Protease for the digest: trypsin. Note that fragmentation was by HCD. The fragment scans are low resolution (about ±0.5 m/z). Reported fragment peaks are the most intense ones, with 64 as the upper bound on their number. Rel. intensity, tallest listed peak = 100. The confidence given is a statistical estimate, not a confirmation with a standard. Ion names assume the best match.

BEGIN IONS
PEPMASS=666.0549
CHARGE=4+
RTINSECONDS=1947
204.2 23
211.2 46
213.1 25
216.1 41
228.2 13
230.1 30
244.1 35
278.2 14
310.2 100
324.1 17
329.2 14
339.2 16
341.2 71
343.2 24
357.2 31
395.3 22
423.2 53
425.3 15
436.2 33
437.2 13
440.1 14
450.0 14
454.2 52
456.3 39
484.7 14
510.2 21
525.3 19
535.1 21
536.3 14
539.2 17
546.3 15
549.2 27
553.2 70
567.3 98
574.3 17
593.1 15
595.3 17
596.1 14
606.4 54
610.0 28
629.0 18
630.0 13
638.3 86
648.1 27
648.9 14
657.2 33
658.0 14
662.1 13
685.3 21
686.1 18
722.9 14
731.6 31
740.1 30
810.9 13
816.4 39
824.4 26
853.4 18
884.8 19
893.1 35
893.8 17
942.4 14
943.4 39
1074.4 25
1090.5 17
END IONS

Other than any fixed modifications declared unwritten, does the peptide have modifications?
None.

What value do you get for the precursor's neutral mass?
2660.190 Da. Working: subtract the proton mass 1.00728 from the m/z, then multiply by 4.

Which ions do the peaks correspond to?
y2 +GK at 204.2, y3 +H at 341.2, y4 +D at 456.3, y9 at 1074.4, y10++ +H at 606.4, y12++ +LH at 731.6, y14++ +AD at 824.4, y15++ +H at 893.1, y16++ +V at 942.4, y21+++ at 816.4, b2 +SQ at 216.1, b12++ at 657.2, b15+++ +HHG at 549.2, b6-NH3 or b12-H2O++ at 648.1

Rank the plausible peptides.
SQDNYGLVHADLHHGNFNWDHGK
Estimated probability: 99%

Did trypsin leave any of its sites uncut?
No.

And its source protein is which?
Amicoumacin kinase (amiN, O34640), residues 195 to 217.

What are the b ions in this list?
b2, b12 and b15.

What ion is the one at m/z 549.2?
m/z 549.2 is labelled b15+++, which refers to the first 15 residues (SQDNYGLVHADLHHG), charge 3+.